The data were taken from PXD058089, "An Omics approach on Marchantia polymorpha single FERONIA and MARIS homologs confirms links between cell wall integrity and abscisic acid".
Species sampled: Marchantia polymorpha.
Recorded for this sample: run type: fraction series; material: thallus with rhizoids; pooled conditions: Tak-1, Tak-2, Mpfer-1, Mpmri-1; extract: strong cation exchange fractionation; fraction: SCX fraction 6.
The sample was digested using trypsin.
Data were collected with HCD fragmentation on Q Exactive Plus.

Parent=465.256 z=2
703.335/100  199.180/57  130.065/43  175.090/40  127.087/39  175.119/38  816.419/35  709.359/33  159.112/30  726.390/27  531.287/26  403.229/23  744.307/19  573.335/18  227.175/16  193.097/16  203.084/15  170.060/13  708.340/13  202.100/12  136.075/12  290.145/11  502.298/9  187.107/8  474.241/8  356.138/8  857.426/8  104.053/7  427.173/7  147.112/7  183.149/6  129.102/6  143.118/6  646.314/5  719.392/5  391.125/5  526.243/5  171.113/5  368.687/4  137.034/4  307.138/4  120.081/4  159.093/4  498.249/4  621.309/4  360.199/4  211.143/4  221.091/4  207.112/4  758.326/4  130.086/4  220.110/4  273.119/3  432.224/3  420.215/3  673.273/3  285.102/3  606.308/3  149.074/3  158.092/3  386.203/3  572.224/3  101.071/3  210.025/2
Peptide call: ILGDVQER, 98%
Modified residues: none; Monoisotopic mass: 928.4978 Da; Share of listed intensity explained: 34%; Bond coverage: 5 of 7; Species: Marchantia polymorpha; Observed mass: 928.497 Da
Identified fragments: 101.071 -> immonium Q, 158.092 -> y1-NH3, 175.119 -> y1, 199.180 -> a2, 227.175 -> b2, 531.287 -> y4, 646.314 -> y5, 703.335 -> y6, 816.419 -> y7
Likely interfering peptide: AM[Oxidation]HAVIDR, 2+, precursor 464.74. Ions: 290.145 -> y2, 356.138 -> b3, 403.229 -> y3, 427.173 -> b4, 502.298 -> y4, 526.243 -> b5, 573.335 -> y5, 857.426 -> y7